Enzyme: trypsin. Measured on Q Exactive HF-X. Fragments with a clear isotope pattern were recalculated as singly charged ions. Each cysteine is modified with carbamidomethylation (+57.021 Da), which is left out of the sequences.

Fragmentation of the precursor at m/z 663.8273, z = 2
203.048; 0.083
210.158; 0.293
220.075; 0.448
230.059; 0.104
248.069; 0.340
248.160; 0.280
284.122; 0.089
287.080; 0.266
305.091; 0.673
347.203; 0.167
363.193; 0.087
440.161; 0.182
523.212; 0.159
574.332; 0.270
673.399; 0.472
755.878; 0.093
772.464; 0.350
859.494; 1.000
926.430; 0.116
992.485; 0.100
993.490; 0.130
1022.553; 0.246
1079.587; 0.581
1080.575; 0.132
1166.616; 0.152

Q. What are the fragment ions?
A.
* 347.203 = y3 +TAR
* 574.332 = y5 +NL
* 673.399 = y6 +V
* 772.464 = y7 +V
* 859.494 = y8 +S
* 1022.553 = y9 +Y
* 1079.587 = y10 +G
* 1166.616 = y11 +S
* 248.069 = b2 +CS
* 305.091 = b3 +G
* 230.059 = b2-H2O
* 287.080 = b3-H2O
* 220.075 = a2

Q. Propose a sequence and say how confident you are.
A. CSGYSVVNLTAR
P(correct): 0.99
Competing matches: none close

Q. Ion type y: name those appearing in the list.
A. y3, y5, y6, y7, y8, y9, y10 and y11.

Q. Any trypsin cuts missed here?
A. No missed cleavages.

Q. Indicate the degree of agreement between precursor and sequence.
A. The mass error is +0.2 ppm, as the calculated m/z is 663.8272.